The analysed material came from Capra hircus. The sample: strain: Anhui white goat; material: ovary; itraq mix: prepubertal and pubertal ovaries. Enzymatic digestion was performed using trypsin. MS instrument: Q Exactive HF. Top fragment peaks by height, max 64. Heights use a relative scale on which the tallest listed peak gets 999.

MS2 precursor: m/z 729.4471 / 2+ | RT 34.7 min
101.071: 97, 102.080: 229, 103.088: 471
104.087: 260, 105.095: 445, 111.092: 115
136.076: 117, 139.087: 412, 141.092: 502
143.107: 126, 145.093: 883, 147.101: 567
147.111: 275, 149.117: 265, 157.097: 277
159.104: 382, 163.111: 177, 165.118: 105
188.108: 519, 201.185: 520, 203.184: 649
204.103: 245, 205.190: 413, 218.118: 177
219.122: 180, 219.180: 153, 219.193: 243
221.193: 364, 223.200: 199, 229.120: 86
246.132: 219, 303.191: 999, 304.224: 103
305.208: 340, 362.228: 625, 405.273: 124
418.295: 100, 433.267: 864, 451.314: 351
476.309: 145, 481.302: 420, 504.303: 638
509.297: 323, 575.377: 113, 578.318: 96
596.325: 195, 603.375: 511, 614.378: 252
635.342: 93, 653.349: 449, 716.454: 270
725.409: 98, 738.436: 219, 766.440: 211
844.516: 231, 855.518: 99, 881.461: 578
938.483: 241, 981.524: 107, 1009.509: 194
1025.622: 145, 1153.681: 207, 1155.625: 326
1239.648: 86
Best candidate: (itraq8)-QAVLQYK(itraq8)
Estimated probability: 99%
Next best: n/a
Modifications: an iTRAQ 8-plex tag on the N-terminus and an iTRAQ 8-plex tag on K7; Precursor mass error: -4.6 ppm; Share of listed intensity explained: 23%; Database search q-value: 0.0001; Measured neutral mass: 1456.880 Da
Ions assigned: 451.314 = y(1)+; 614.378 = y(2)+; 855.518 = y(4)+; 1025.622 = y(6)+; 433.267 = b(1)+; 504.303 = b(2)+; 603.375 = b(3)+; 716.454 = b(4)+; 844.516 = b(5)+; 725.409 = y(3)-NH3+; 405.273 = a(1)+; 476.309 = a(2)+; 575.377 = a(3)+; 101.071 = immonium Q; 136.076 = immonium Y; 305.208 = whole tag